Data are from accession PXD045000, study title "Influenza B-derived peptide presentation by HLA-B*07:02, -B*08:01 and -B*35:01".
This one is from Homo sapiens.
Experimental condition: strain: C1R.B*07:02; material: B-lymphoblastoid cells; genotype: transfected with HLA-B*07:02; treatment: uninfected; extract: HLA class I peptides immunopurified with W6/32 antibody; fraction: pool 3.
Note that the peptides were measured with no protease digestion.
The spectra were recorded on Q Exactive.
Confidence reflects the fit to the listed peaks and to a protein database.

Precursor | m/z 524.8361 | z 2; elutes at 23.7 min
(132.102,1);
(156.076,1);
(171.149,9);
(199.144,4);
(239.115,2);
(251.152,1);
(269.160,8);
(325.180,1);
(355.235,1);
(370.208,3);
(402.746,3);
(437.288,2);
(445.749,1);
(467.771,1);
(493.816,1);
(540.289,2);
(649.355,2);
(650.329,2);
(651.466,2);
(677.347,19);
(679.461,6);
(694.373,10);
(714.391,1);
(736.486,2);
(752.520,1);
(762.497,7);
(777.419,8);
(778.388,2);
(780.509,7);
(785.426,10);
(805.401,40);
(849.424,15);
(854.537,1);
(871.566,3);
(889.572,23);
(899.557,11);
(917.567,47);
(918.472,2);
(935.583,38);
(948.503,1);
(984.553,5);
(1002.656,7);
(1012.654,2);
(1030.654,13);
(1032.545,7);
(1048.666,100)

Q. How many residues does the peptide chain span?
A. It contains 9 residues.

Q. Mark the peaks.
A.
- y_1, 132.102
- y_2-H2O, 251.152
- y_2, 269.160
- y_3, 370.208
- a_6, 651.466
- b_6, 679.461
- b_7-H2O, 762.497
- b_7, 780.509
- a_8, 889.572
- b_8-H2O, 899.557
- b_8, 917.567
- y_8, 935.583
- precursor, 1048.666

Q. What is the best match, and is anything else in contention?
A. LPRKAITHL
Estimated confidence: high
Lower-ranked matches: none found

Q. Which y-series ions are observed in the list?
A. y1, y2, y3 and y8.